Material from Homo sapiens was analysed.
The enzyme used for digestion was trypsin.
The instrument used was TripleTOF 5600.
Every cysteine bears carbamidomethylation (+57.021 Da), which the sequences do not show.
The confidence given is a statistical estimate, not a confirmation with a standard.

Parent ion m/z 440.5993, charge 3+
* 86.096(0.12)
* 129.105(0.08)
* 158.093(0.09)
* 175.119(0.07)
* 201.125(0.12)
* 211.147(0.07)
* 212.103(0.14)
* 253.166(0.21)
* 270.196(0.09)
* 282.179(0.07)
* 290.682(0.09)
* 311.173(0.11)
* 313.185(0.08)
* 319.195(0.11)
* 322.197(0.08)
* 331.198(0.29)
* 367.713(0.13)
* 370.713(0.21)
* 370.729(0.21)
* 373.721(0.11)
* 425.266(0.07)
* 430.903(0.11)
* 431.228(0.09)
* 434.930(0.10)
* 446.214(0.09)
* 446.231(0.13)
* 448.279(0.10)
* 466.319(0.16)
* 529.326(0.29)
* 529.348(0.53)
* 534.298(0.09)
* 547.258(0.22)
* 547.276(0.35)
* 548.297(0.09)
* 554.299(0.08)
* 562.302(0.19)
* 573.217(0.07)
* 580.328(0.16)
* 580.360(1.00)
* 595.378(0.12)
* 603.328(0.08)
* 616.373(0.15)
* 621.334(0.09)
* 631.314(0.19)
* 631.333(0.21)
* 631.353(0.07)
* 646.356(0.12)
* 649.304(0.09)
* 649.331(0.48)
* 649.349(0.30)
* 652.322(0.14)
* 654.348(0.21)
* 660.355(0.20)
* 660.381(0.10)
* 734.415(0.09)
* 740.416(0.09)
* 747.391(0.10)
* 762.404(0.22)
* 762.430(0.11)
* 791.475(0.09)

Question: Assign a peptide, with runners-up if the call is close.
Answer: LRPVNPNPLATK
Chance of being right: 0.98

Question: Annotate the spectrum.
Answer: immonium L/I at 86.096, b3-H2O++ at 175.119, b2-NH3 at 253.166, b2 at 270.196, internal PLA at 282.179, b5++ at 290.682, internal PVN at 311.173, y6-H2O++ at 313.185, y3 at 319.195, y6++ at 322.197, y7++ at 370.713, parent-NH3+++ at 434.930, b4 at 466.319, y5 at 529.326, b5 at 580.360, b6-NH3 at 660.381, y7 at 740.416

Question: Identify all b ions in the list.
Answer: b2, b4 and b5.

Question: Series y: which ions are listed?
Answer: y3, y5, y6 and y7.

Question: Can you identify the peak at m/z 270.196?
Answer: m/z 270.196 is assigned as b2, that is, the first 2 residues (LR), charge 1+.

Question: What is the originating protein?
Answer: RNA-binding protein FXR2 (FXR2, P51116), residues 122 to 133.